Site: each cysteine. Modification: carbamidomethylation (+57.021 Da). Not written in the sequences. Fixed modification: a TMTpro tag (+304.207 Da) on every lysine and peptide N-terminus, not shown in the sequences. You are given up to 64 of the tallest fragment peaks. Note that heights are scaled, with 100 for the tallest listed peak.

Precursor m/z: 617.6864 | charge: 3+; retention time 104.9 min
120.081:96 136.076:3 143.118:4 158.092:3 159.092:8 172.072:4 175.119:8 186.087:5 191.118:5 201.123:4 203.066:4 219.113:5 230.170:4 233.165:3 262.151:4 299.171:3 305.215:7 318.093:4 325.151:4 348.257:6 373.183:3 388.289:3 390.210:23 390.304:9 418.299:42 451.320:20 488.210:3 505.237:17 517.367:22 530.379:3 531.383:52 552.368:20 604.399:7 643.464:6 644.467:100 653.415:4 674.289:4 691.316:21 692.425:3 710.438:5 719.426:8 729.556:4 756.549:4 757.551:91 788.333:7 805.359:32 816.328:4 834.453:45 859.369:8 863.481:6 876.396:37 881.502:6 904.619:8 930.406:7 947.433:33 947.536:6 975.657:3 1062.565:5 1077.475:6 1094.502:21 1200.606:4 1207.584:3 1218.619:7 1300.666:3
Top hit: ILLLFAANWDQSR (99%)
Modifications: only the fixed ones
Elemental formula: C80[13C]7H136N20[15N]2O22
Monoisotopic mass: 1850.0375 Da
Matched intensity: 74%
Backbone bonds with an ion: 12 of 12
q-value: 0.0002
Neutral mass: 1850.037 Da
Stretches of unproven order: none
Fragment ions:
644.467 → b3
120.081 → immonium F
757.551 → b4
531.383 → b2
418.299 → b1
876.396 → y7
947.433 → y8
805.359 → y6
390.210 → y3
1094.502 → y9
691.316 → y5
505.237 → y4
390.304 → a1
859.369 → y7-NH3
159.092 → immonium W
175.119 → y1
904.619 → b5
305.215 → whole tag
930.406 → y8-NH3
788.333 → y6-NH3
1077.475 → y9-NH3
219.113 → internal FA
191.118 → internal FA-CO
186.087 → internal AN
729.556 → a4
674.289 → y5-NH3
262.151 → y2
158.092 → y1-NH3
373.183 → y3-NH3
488.210 → y4-NH3
1207.584 → y10
975.657 → b6

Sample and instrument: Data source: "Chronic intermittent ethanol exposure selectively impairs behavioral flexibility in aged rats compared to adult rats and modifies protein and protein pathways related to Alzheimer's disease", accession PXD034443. Species sampled: Rattus norvegicus. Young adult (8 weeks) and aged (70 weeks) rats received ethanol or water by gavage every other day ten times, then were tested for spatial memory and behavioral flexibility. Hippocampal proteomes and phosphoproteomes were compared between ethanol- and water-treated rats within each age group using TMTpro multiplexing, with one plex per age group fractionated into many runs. Recorded for this sample: material: hippocampus; time: young adult (8 weeks old at start); tmt mix: ethanol gavage and water gavage rats; fraction: 12. Enzyme used for proteolysis: trypsin. Acquisition was done on Q Exactive HF.